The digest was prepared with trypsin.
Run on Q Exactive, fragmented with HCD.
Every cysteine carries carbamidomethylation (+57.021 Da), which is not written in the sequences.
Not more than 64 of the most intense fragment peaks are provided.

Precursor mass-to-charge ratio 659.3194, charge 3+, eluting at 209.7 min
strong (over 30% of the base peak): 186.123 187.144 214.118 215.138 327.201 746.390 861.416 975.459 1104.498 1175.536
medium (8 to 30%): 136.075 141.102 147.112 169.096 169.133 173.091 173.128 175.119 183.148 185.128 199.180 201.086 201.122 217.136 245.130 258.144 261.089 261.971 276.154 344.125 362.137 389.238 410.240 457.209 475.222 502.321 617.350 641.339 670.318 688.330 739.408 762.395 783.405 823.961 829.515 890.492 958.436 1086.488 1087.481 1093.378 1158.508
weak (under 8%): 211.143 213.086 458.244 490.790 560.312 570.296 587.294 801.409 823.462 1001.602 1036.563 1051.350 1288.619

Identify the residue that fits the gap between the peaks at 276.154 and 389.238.
A residue mass of 113.084, that of leucine or isoleucine (L/I), matches the observed gap of 113.084.

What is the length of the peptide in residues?
Peptide length = 17 residues.

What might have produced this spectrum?
NVLMETIAENDEDLIEK
Est. probability: 99%

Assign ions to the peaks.
186.123 a2+, 975.459 y8+, 1175.536 y10+, 214.118 b2+, 327.201 b3+, 861.416 y7+, 1104.498 y9+, 215.138 int TI, 187.144 int TI-CO, 746.390 y6+, 688.330 b6+, 276.154 y2+, 617.350 y5+, 670.318 b6-H2O+, 258.144 y2-H2O+, 389.238 y3+, 147.112 y1+, 201.086 int AE, 1087.481 y9-NH3+, 783.405 b7-H2O+, 217.136 int LM-CO, 245.130 int LM, 502.321 y4+, 1158.508 y10-NH3+, 958.436 y8-NH3+, 1086.488 y9-H2O+, 173.091 int AE-CO, 362.137 int MET, 475.222 int LMET, 185.128 int IA, 344.125 int MET-H2O, 261.089 int ME, 458.244 b4+, 801.409 b7+, 1288.619 y11+